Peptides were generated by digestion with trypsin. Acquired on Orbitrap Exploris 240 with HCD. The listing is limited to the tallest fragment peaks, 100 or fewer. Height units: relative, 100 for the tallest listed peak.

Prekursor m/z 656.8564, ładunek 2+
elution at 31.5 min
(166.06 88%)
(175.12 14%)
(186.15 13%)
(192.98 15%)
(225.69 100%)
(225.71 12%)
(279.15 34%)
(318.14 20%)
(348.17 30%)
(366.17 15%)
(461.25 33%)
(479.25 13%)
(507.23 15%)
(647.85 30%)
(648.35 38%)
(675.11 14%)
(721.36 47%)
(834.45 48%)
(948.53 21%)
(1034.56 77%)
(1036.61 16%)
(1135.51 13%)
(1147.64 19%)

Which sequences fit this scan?
* (fo)-HLSLLTIMSNR [90%]

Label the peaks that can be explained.
166.06 b1, 175.12 y1, 279.15 b2, 348.17 b3-H2O, 366.17 b3, 461.25 b4-H2O, 479.25 b4, 507.23 y4, 647.85 parent-H2O^2+, 648.35 parent-NH3^2+, 721.36 y6, 834.45 y7, 1034.56 y9, 1147.64 y10

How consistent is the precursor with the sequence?
The theoretical m/z is 656.8557, which gives an error of +1.0 ppm.

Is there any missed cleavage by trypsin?
Missed cleavages: none.

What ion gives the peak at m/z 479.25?
The annotation at m/z 479.25 is b4, which stands for the first 4 residues (HLSL), charge 1+.

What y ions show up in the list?
y1, y4, y6, y7, y9 and y10.